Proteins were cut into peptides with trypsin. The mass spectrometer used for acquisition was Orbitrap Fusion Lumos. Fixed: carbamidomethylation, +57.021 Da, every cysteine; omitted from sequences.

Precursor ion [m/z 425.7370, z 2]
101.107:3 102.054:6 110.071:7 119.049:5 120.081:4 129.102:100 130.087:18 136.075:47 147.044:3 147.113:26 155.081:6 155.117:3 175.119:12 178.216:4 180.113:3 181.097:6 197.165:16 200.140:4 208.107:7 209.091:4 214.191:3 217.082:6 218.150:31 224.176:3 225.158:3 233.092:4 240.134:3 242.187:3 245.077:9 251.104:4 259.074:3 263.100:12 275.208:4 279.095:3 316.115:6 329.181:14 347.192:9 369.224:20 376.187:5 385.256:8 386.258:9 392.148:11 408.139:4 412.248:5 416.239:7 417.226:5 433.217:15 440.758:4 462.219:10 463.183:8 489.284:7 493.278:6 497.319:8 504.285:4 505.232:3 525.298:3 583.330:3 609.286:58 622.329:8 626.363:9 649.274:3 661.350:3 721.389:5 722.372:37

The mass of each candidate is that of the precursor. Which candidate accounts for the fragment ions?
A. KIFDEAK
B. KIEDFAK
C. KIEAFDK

A, peptide KIFDEAK. Compare the matched b and y ions: 8 for A, 5 for B and 4 for C.

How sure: 99%
Annotated peaks: a1+ = 101.11, imm(E) = 102.05, imm(F) = 120.08, y1-H2O+ = 129.10, y1-NH3+ = 130.09, y1+ = 147.11, y2-H2O+ = 200.14, a2+ = 214.19, y2+ = 218.15, b2-H2O+ = 224.18, b2-NH3+ = 225.16, b2+ = 242.19, internal DEA = 316.12, y3-H2O+ = 329.18, y3+ = 347.19, internal IFD = 376.19, internal FDE = 392.15, precursor-NH3++ = 417.23, y4+ = 462.22, internal FDEA = 463.18, b4+ = 504.29, internal IFDE = 505.23, y5+ = 609.29, y6+ = 722.37